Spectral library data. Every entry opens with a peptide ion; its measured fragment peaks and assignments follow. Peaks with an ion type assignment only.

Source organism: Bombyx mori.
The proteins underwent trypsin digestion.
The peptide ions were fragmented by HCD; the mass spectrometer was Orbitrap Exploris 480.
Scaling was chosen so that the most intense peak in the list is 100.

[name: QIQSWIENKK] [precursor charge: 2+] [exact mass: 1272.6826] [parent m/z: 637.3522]
- m/z: 147.114 Int.: 47 = y1
- m/z: 214.157 Int.: 100 = a2
- m/z: 224.141 Int.: 28 = b2-H2O
- m/z: 242.152 Int.: 30 = b2
- m/z: 389.253 Int.: 27 = y3
- m/z: 508.262 Int.: 28 = y8-NH3++
- m/z: 518.297 Int.: 37 = y4
- m/z: 628.350 Int.: 40 = precursor-H2O++
- m/z: 628.846 Int.: 46 = precursor-NH3++
- m/z: 631.383 Int.: 36 = y5
- m/z: 817.467 Int.: 31 = y6
- m/z: 1015.531 Int.: 43 = y8-NH3
- m/z: 1032.544 Int.: 61 = y8
Match probability: 99%

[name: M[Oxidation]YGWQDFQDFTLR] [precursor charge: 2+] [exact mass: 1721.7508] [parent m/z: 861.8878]
- m/z: 159.093 Int.: 40 = W immonium
- m/z: 175.120 Int.: 39 = y1
- m/z: 197.130 Int.: 18 = int TL-H2O
- m/z: 215.140 Int.: 60 = int TL
- m/z: 247.110 Int.: 17 = b2-CH4SO
- m/z: 283.113 Int.: 100 = a2
- m/z: 304.130 Int.: 23 = b3-CH4SO
- m/z: 311.108 Int.: 91 = b2
- m/z: 368.130 Int.: 65 = b3
- m/z: 389.256 Int.: 18 = y3
- m/z: 536.325 Int.: 42 = y4
- m/z: 651.352 Int.: 31 = y5
- m/z: 779.410 Int.: 30 = y6
- m/z: 926.480 Int.: 67 = y7
- m/z: 1041.506 Int.: 92 = y8
- m/z: 1151.553 Int.: 12 = y9-H2O
- m/z: 1152.545 Int.: 40 = y9-NH3
- m/z: 1169.567 Int.: 87 = y9
- m/z: 1355.646 Int.: 39 = y10
- m/z: 1412.667 Int.: 74 = y11
Match probability: 99%

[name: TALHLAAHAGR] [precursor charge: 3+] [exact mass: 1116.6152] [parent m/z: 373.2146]
- m/z: 145.098 Int.: 82 = a2
- m/z: 173.093 Int.: 44 = b2
- m/z: 175.120 Int.: 45 = y1
- m/z: 220.624 Int.: 18 = y4++
- m/z: 232.141 Int.: 16 = y2
- m/z: 303.179 Int.: 51 = y3
- m/z: 322.191 Int.: 23 = int ALH
- m/z: 364.236 Int.: 11 = int LHL
- m/z: 416.733 Int.: 18 = y8++
- m/z: 440.239 Int.: 23 = y4
- m/z: 511.277 Int.: 27 = y5
- m/z: 582.311 Int.: 100 = y6
- m/z: 695.398 Int.: 60 = y7
Match probability: 99%

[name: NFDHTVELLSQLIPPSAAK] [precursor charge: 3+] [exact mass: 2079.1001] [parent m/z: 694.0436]
- m/z: 201.125 Int.: 3 = y2-NH3
- m/z: 216.099 Int.: 13 = int SQ
- m/z: 285.668 Int.: 5 = y6++
- m/z: 329.184 Int.: 7 = int LSQ
- m/z: 353.185 Int.: 4 = int PPSA
- m/z: 424.220 Int.: 7 = int PPSAA
- m/z: 473.275 Int.: 11 = y5
- m/z: 478.730 Int.: 6 = b8++
- m/z: 552.315 Int.: 8 = y6-H2O
- m/z: 570.328 Int.: 100 = y6
- m/z: 578.790 Int.: 3 = b10++
- m/z: 615.254 Int.: 4 = b5
- m/z: 683.413 Int.: 21 = y7
- m/z: 714.326 Int.: 5 = b6
- m/z: 796.498 Int.: 8 = y8
- m/z: 843.368 Int.: 29 = b7
- m/z: 938.449 Int.: 3 = b8-H2O
- m/z: 939.423 Int.: 4 = b8-NH3
- m/z: 956.454 Int.: 34 = b8
- m/z: 1011.586 Int.: 3 = y10
- m/z: 1069.540 Int.: 10 = b9
- m/z: 1138.559 Int.: 7 = b10-H2O
- m/z: 1156.569 Int.: 3 = b10
- m/z: 1266.609 Int.: 4 = b11-H2O
Match probability: 99%